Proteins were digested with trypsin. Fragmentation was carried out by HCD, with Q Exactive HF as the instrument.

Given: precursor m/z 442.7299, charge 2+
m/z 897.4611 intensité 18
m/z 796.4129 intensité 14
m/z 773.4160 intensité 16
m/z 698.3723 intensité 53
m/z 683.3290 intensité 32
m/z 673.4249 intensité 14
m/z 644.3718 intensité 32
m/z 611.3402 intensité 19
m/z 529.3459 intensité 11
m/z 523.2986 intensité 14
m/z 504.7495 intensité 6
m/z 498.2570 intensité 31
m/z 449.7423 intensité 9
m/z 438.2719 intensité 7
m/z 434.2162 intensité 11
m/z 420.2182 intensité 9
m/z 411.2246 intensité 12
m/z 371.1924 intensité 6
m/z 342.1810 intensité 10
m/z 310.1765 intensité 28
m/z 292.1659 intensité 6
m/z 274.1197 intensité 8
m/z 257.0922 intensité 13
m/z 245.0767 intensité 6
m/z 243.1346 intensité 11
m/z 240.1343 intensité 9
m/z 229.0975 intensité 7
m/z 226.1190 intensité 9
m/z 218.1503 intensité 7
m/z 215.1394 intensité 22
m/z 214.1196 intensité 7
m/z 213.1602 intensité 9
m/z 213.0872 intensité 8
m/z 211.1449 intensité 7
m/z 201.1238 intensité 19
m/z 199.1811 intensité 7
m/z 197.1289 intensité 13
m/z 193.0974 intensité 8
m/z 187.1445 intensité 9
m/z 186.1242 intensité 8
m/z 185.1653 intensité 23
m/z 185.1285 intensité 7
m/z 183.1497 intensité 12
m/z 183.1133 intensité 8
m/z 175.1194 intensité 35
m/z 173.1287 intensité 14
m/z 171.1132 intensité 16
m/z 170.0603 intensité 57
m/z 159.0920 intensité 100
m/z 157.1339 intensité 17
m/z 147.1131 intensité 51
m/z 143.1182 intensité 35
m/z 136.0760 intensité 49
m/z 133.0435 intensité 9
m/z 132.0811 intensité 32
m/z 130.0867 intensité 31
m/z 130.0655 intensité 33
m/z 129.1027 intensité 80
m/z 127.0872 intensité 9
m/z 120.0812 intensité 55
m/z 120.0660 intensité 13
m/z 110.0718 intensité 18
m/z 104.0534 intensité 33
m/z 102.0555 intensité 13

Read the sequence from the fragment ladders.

The precursor appears at m/z 442.7299 with charge 2+; its neutral mass is 883.445 Da.

y ladder, starting at 19.018 for water plus a proton, read from the C-terminus:
y1 147.1131: +128.0953 = K
y2 310.1765: +163.0634 = Y
y3 411.2246: +101.0481 = T
y4 498.2570: +87.0324 = S
y5 611.3402: +113.0832 = L/I
y6 698.3723: +87.0321 = S
MH+ exceeds the last y ion by 186.08, corresponding to W

The spectrum matches WSISTYK, whose calculated mass is 883.444 Da. The mass differences alone cannot distinguish L from I.

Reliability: almost certain
Ions assigned:
y1-18: 129.1027
y1-17: 130.0867
imm Y: 136.0760
y1: 147.1131
imm W: 159.0920
b2: 274.1197
y2-18: 292.1659
y2: 310.1765
y3: 411.2246
precursor-17^2: 434.2162
y4: 498.2570
y5: 611.3402
y6: 698.3723